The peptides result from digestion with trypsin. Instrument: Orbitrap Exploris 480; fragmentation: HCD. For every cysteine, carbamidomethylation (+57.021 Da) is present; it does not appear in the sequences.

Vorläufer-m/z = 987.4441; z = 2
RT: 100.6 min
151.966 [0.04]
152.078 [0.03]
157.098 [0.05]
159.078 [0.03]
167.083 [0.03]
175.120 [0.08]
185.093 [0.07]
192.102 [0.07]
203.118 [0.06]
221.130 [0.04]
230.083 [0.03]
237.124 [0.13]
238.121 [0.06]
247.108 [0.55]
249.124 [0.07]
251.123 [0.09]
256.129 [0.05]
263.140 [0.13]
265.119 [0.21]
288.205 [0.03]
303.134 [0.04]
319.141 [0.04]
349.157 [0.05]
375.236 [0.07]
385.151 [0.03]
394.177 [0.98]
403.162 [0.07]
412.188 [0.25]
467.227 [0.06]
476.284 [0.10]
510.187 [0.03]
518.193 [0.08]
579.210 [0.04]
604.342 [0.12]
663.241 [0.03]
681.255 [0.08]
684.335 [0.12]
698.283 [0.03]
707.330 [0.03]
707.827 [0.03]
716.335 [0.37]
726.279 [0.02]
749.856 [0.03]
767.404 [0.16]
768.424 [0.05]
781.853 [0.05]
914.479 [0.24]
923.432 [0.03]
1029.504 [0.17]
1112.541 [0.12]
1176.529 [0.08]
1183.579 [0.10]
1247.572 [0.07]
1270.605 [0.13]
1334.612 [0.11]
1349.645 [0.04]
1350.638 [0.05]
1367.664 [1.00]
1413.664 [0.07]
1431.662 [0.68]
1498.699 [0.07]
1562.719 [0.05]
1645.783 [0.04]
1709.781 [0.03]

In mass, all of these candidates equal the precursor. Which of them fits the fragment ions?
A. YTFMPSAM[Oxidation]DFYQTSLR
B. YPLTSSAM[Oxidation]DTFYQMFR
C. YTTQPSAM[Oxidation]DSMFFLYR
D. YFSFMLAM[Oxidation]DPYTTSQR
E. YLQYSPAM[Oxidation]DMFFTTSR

A, namely YTFMPSAM[Oxidation]DFYQTSLR.

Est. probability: 0.99
Annotated peaks:
m/z 175.12: y1+
m/z 288.21: y2+
m/z 375.24: y3+
m/z 476.28: y4+
m/z 604.34: y5+
m/z 767.40: y6+
m/z 914.48: y7+
m/z 1029.50: y8+
m/z 1176.53: y9+
m/z 1247.57: y10+
m/z 1334.61: y11+
m/z 1431.66: y12+
m/z 716.34: y12++
m/z 1562.72: y13+
m/z 781.85: y13++
m/z 1709.78: y14+
m/z 265.12: b2+
m/z 412.19: b3+
m/z 1112.54: y9-CH4SO+
m/z 1183.58: y10-CH4SO+
m/z 1270.61: y11-CH4SO+
m/z 1367.66: y12-CH4SO+
m/z 1413.66: y12-H2O+
m/z 684.34: y12-CH4SO++
m/z 707.33: y12-H2O++
m/z 707.83: y12-NH3++
m/z 1498.70: y13-CH4SO+
m/z 749.86: y13-CH4SO++
m/z 1645.78: y14-CH4SO+
m/z 247.11: b2-H2O+
m/z 394.18: b3-H2O+
m/z 237.12: a2+
m/z 157.10: int(PS-CO)
m/z 159.08: int(SA)
m/z 167.08: int(PS-H2O)
m/z 185.09: int(PS)
m/z 221.13: int(TF-CO)
m/z 238.12: int(PSA-H2O)
m/z 249.12: int(TF)
m/z 256.13: int(PSA)
m/z 518.19: int(PSAM[Oxidation]D)